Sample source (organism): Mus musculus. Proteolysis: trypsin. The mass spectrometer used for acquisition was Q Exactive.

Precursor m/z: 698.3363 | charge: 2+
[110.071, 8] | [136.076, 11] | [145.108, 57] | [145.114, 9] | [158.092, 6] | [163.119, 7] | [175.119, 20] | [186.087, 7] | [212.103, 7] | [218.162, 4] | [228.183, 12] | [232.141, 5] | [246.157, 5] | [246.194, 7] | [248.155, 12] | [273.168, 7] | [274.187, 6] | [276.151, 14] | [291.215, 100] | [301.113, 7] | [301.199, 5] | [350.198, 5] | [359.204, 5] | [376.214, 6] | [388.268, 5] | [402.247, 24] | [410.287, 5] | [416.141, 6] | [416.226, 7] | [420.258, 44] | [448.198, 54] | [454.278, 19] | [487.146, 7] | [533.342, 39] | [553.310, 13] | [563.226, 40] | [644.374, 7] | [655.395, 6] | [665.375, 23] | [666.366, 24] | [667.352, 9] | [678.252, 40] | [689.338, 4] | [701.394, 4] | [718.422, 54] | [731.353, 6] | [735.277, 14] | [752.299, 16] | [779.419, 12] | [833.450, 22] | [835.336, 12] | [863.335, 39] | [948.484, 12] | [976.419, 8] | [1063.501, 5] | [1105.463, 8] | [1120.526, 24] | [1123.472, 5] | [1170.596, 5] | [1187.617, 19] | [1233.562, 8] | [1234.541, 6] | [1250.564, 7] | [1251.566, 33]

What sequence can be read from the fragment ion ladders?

The 2+ precursor ion, m/z 698.3363, has neutral mass 1394.658 Da.

y series, read from the C-terminus, starting from water plus a proton (19.018):
y1 291.215: +272.197 = K(+144.10)
y2 420.258: +129.043 = E
y3 533.342: +113.084 = L/I
y5 718.422: +185.080 = a gap that fits A + N, or G + Q (order open)
y6 833.450: +115.028 = D
y7 948.484: +115.034 = D
y8 1063.501: +115.017 = D
y9 1120.526: +57.025 = G
From the final y ion to the full peptide (MH+): 275.14 = M with the terminal +144.10

b ladder, starting at 1.007 for a proton, read from the N-terminus:
b1 276.151: +275.144 = M with the terminal +144.10
b3 448.198: +172.047 = a gap that fits D + G (order open)
b4 563.226: +115.028 = D
b5 678.252: +115.026 = D
b6 735.277: +57.025 = G
b7 863.335: +128.058 = Q
b8 976.419: +113.084 = L/I
b9 1105.463: +129.044 = E
From the last b ion to the whole peptide (MH+ - H2O): 272.19 = K(+144.10)

The peptide (+144.10)-MGDDDGQLEK(+144.10) is the match, with a theoretical mass of 1394.659 Da. Note that the steps do not separate L from I.

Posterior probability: 99%
Fragment assignments: y1 = 291.215 | cleaved tag = 145.108 | y5 = 718.422 | b3 = 448.198 | y2 = 420.258 | b5 = 678.252 | b4 = 563.226 | b7 = 863.335 | y3 = 533.342 | y9 = 1120.526 | y2-H2O = 402.247 | y6 = 833.450 | b1 = 276.151 | b6 = 735.277 | a7 = 835.336 | a1 = 248.155 | y7 = 948.484 | b8 = 976.419 | b9 = 1105.463 | GQ internal = 186.087 | DGQ internal = 301.113 | y4-NH3 = 644.374 | DDGQ internal = 416.141 | y1-NH3 = 274.187 | GQ-CO internal = 158.092 | y8 = 1063.501 | precursor-H2O²⁺ = 689.338 | y5-NH3 = 701.394